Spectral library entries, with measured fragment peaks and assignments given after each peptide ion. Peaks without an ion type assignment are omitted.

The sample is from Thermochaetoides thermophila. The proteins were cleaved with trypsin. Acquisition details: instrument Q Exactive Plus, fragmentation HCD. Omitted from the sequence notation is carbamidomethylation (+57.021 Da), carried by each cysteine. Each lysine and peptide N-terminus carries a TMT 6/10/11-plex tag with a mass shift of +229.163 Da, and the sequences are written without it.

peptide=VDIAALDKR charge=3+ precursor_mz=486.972
112.087 2 immonium R-NH3
158.092 2 y1-NH3
175.119 12 y1
230.170 19 intact tag
258.177 1 y2-NH3²⁺
266.691 100 y2²⁺
301.243 3 a1
315.691 1 y3-NH3²⁺
324.204 3 y3²⁺
329.238 6 b1
480.969 2 parent-H2O³⁺
515.350 3 y2-NH3
532.375 4 y2
556.835 1 y8-H2O²⁺
557.329 1 y8-NH3²⁺
565.839 6 y8²⁺
628.386 2 b4
630.377 8 y3-NH3
642.898 6 b8²⁺
647.407 1 y3
671.431 1 a5
699.422 13 b5
743.460 3 y4-NH3
812.507 4 b6
927.534 45 b7
How sure: 95%

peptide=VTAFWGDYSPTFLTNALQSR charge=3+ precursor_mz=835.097
120.080 36 immonium F
136.075 71 immonium Y
159.091 46 immonium W
175.118 14 y1
230.170 34 intact tag
329.238 10 b1
359.134 8 WGD internal
390.208 10 y3
473.330 13 a3
501.322 27 b3
503.292 15 y4
574.329 11 y5
648.390 82 b4
688.370 27 y6
789.419 69 y7
885.476 8 y8-NH3
891.489 20 b6
902.504 41 y8
1006.518 100 b7
1049.574 37 y9
1150.618 19 y10
1169.579 24 b8
1228.611 10 a9
1247.670 74 y11
1256.619 39 b9
1334.699 15 y12
How sure: 99%

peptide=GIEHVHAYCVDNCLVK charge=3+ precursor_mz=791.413
110.071 49 immonium H
133.042 4 immonium C(cam)
181.107 4 HA-CO internal
209.103 14 HA internal
230.170 25 intact tag
308.170 4 VHA internal
333.691 30 b4²⁺
372.165 4 HAY internal
376.274 59 y1
383.225 9 b5²⁺
395.137 5 AYC internal
400.273 6 b2
451.754 71 b6²⁺
475.343 43 y2
487.273 71 b7²⁺
489.175 3 CVDN internal
501.323 4 a3
529.317 26 b3
568.805 31 b8²⁺
588.426 28 y3
638.379 11 a4
648.820 36 b9²⁺
666.376 72 b4
698.354 13 b10²⁺
737.450 21 a5
747.439 4 b5-H2O
748.457 25 y4
755.868 29 b11²⁺
765.444 100 b5
785.406 3 parent-H2O³⁺
785.740 18 parent-NH3³⁺
795.887 5 y11-NH3²⁺
804.396 18 y11²⁺
812.887 12 b12²⁺
845.474 5 y5-NH3
862.500 40 y5
874.505 4 a6
892.903 11 b13²⁺
902.504 19 b6
922.455 3 y13²⁺
949.448 5 b14²⁺
960.500 6 y6-NH3
973.541 13 b7
977.526 56 y6
1059.569 3 y7-NH3
1076.600 22 y7
1136.601 6 b8
1219.600 5 y8-NH3
1236.626 31 y8
1381.670 4 y9-H2O
1399.690 24 y9
1470.726 22 y10
How sure: 99%